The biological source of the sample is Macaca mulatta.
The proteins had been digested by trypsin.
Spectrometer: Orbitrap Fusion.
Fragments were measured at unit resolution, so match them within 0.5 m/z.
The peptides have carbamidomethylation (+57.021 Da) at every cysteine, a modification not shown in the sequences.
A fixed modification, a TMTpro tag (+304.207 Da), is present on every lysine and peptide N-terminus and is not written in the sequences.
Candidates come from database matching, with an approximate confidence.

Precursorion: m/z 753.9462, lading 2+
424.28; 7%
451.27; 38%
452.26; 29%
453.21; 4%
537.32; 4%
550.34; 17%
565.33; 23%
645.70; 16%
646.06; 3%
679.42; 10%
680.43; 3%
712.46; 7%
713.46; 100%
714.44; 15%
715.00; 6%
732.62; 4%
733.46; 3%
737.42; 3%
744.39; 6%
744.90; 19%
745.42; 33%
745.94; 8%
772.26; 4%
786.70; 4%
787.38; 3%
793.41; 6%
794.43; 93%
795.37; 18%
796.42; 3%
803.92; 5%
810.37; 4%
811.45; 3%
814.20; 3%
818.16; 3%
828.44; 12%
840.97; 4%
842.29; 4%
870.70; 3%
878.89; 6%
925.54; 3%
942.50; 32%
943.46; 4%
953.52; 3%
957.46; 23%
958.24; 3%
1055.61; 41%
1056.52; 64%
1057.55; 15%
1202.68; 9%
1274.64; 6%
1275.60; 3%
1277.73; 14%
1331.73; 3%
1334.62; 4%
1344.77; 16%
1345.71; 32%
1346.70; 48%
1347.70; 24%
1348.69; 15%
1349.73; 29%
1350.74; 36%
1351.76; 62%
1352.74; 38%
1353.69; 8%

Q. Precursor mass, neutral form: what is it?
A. The neutral mass is 1505.878 Da, from (m/z − 1.00728) × 2.

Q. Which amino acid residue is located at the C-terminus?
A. K, lysine.

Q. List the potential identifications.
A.
1. FINDYVK: 99%

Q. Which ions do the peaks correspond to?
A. {"424.28": "a1", "451.27": "y1", "452.26": "b1", "453.21": "b1 M+1", "537.32": "a2", "550.34": "y2", "565.33": "b2", "679.42": "b3", "680.43": "b3 M+1", "713.46": "y3", "714.44": "y3 M+1", "744.90": "p-H2O(2+)", "794.43": "b4", "795.37": "b4 M+1", "810.37": "y4-H2O", "828.44": "y4", "925.54": "y5-NH3", "942.50": "y5", "943.46": "y5 M+1", "957.46": "b5", "1055.61": "y6", "1056.52": "b6", "1057.55": "b6 M+1"}

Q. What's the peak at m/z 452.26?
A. What appears at m/z 452.26 is b1, namely the first residue (F), charge 1+.

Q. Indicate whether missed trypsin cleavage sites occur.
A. No.

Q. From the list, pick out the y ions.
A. y1, y2, y3, y4, y5 and y6.

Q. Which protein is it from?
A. Serpin domain-containing protein (EGK_18506, A0A5K1UMZ5), residues 204 to 210 (not unique: other genes encoding it, 1).